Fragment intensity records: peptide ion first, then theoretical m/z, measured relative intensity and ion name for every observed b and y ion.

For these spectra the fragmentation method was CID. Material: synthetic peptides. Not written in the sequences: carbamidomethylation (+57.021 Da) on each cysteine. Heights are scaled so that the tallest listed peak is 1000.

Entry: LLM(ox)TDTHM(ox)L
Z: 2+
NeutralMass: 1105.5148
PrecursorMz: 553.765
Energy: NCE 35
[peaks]
{227.175, 251} b2
{259.126, 1} y4++
{279.137, 62} y2
{316.639, 2} y5++
{367.163, 8} y6++
{374.211, 202} b3
{414.700, 15} b7++
{416.196, 89} y3
{440.681, 658} y7++
{475.258, 84} b4
{488.217, 348} b8++
{497.223, 377} y8++
{517.244, 375} y4
{590.285, 197} b5
{632.271, 198} y5
{691.333, 33} b6
{733.319, 702} y6
{828.392, 61} b7
{880.354, 1000} y7
{975.427, 12} b8
{993.438, 34} y8
//

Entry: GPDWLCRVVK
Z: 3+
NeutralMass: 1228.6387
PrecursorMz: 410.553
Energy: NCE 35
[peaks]
{147.113, 25} y1
{155.081, 94} b2
{173.128, 1} y3++
{246.181, 12} y2
{251.179, 15} y4++
{270.108, 100} b3
{331.194, 83} y5++
{345.250, 6} y3
{387.736, 178} y6++
{443.205, 10} b7++
{456.188, 30} b4
{480.776, 305} y7++
{492.740, 202} b8++
{501.351, 6} y4
{538.289, 1000} y8++
{542.274, 80} b9++
{569.272, 16} b5
{586.816, 42} y9++
{661.381, 12} y5
{729.302, 2} b6
{774.465, 7} y6
{885.404, 2} b7
{960.545, 1} y7
{984.472, 3} b8
//

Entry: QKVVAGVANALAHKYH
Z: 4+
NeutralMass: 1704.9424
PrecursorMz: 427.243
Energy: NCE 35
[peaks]
{129.084, 17} b2++
{156.077, 36} y1
{195.436, 1} y4+++
{219.115, 6} y5+++
{224.121, 1} y3++
{228.152, 14} b4++
{257.161, 6} b2
{263.671, 38} b5++
{280.489, 3} y7+++
{292.182, 39} b6++
{292.651, 39} y4++
{319.140, 220} y2
{328.169, 177} y5++
{341.716, 135} b7++
{342.182, 239} y9+++
{356.229, 10} b3
{375.205, 144} y10+++
{377.235, 72} b8++
{384.711, 45} y6++
{394.212, 168} y11+++
{417.891, 142} y12+++
{420.230, 48} y7++
{420.579, 48} b13+++
{434.256, 2} b9++
{447.235, 16} y3
{450.914, 13} y13+++
{455.298, 27} b4
{469.775, 25} b10++
{477.251, 286} y8++
{512.770, 1000} y9++
{517.632, 137} b15+++
{526.317, 360} b11++
{526.335, 360} b5
{526.635, 360} y15+++
{561.835, 5} b12++
{562.304, 158} y10++
{583.356, 215} b6
{584.294, 161} y4
{590.815, 264} y11++
{626.333, 93} y12++
{630.365, 1} b13++
{655.331, 23} y5
{675.867, 20} y13++
{682.425, 26} b7
{694.412, 1} b14++
{725.402, 13} y14++
{753.462, 3} b8
{768.415, 4} y6
{839.452, 2} y7
{867.505, 1} b9
//

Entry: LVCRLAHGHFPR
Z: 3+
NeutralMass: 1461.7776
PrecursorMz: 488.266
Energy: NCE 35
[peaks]
{175.119, 73} y1
{210.124, 7} y3++
{213.160, 62} b2
{265.149, 13} b4++
{272.172, 109} y2
{278.653, 120} y4++
{307.164, 210} y5++
{357.210, 51} b6++
{373.190, 234} b3
{375.693, 218} y6++
{411.212, 49} y7++
{419.240, 276} y3
{425.739, 154} b7++
{454.250, 178} b8++
{467.754, 94} y8++
{522.780, 102} b9++
{529.292, 29} b4
{556.299, 188} y4
{596.314, 89} b10++
{613.320, 381} y5
{625.820, 1000} y10++
{642.376, 77} b5
{644.840, 17} b11++
{675.354, 306} y11++
{713.413, 187} b6
{750.379, 76} y6
{821.417, 26} y7
{850.472, 122} b7
{907.493, 46} b8
{934.501, 8} y8
{1090.602, 1} y9
//

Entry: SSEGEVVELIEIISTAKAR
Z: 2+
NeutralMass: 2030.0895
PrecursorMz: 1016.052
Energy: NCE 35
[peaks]
{304.114, 5} b3
{361.135, 8} b4
{374.251, 47} y3
{445.288, 67} y4
{490.178, 53} b5
{546.336, 114} y5
{551.335, 12} y10++
{589.246, 85} b6
{633.368, 521} y6
{672.398, 26} y12++
{688.315, 71} b7
{721.932, 63} y13++
{746.452, 566} y7
{771.467, 156} y14++
{817.357, 82} b8
{859.536, 468} y8
{893.478, 13} b17++
{929.020, 162} y17++
{930.441, 208} b9
{972.536, 68} y18++
{988.579, 1000} y9
{1043.526, 108} b10
{1101.663, 678} y10
{1172.568, 136} b11
{1214.747, 477} y11
{1285.652, 121} b12
{1343.789, 685} y12
{1398.736, 60} b13
{1442.858, 440} y13
{1485.768, 15} b14
{1541.926, 112} y14
{1586.816, 4} b15
{1657.853, 3} b16
{1670.969, 5} y15
{1727.990, 12} y16
{1785.948, 2} b17
{1856.985, 25} b18
{1857.033, 25} y17
//

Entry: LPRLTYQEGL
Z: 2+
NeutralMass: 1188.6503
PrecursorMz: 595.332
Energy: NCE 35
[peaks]
{189.123, 101} y2
{211.144, 21} b2
{291.192, 2} b5++
{318.166, 131} y3
{367.245, 138} b3
{372.724, 14} b6++
{436.753, 182} b7++
{446.225, 143} y4
{480.329, 157} b4
{490.264, 66} y8++
{501.274, 891} b8++
{529.785, 1000} b9++
{538.790, 421} y9++
{581.377, 348} b5
{609.288, 121} y5
{710.336, 57} y6
{744.440, 504} b6
{823.420, 86} y7
{872.499, 976} b7
{979.521, 48} y8
{1001.541, 403} b8
{1058.563, 135} b9
{1076.573, 63} y9
//

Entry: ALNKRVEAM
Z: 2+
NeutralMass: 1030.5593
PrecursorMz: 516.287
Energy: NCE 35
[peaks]
{150.058, 42} y1
{185.128, 120} b2
{214.137, 2} b4++
{221.095, 113} y2
{292.187, 17} b5++
{299.171, 44} b3
{303.157, 10} y5++
{341.722, 51} b6++
{350.138, 108} y3
{367.205, 53} y6++
{406.243, 492} b7++
{424.226, 1000} y7++
{441.761, 512} b8++
{449.206, 31} y4
{480.768, 336} y8++
{583.367, 125} b5
{605.308, 341} y5
{682.436, 142} b6
{733.403, 257} y6
{811.478, 218} b7
{847.445, 529} y7
{882.516, 109} b8
{960.530, 5} y8
//

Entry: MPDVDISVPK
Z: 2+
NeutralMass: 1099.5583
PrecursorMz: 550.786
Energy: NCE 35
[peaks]
{229.101, 29} b2
{244.166, 141} y2
{272.179, 4} y5++
{343.234, 22} y3
{344.127, 52} b3
{379.226, 3} y7++
{430.266, 40} y4
{436.740, 5} y8++
{443.196, 67} b4
{485.266, 1000} y9++
{543.350, 62} y5
{558.223, 26} b5
{658.377, 194} y6
{671.307, 19} b6
{757.445, 89} y7
{758.339, 50} b7
{857.407, 71} b8
{872.472, 229} y8
{954.460, 12} b9
{969.525, 350} y9
//

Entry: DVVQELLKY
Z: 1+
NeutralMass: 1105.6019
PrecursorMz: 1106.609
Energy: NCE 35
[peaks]
{310.176, 10} y2
{314.171, 16} b3
{423.260, 65} y3
{442.230, 70} b4
{536.344, 144} y4
{571.272, 608} b5
{665.387, 101} y5
{684.356, 1000} b6
{793.445, 91} y6
{797.440, 940} b7
{892.514, 99} y7
{925.535, 90} b8
{991.582, 168} y8
//

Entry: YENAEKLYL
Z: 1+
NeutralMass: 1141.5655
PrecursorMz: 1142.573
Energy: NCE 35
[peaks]
{407.156, 26} b3
{408.249, 6} y3
{478.193, 54} b4
{536.344, 83} y4
{607.236, 158} b5
{665.387, 26} y5
{735.331, 146} b6
{736.424, 13} y6
{848.415, 1000} b7
{850.467, 74} y7
{979.509, 7} y8
{1011.478, 922} b8
//

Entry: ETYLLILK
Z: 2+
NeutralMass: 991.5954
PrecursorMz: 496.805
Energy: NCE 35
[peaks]
{147.113, 18} y1
{231.098, 13} b2
{260.197, 239} y2
{373.281, 1000} y3
{381.760, 69} y6++
{394.161, 2} b3
{432.284, 1} y7++
{486.365, 489} y4
{507.245, 1} b4
{599.449, 67} y5
{620.329, 10} b5
{733.413, 2} b6
{762.512, 65} y6
{846.497, 5} b7
{863.560, 2} y7
//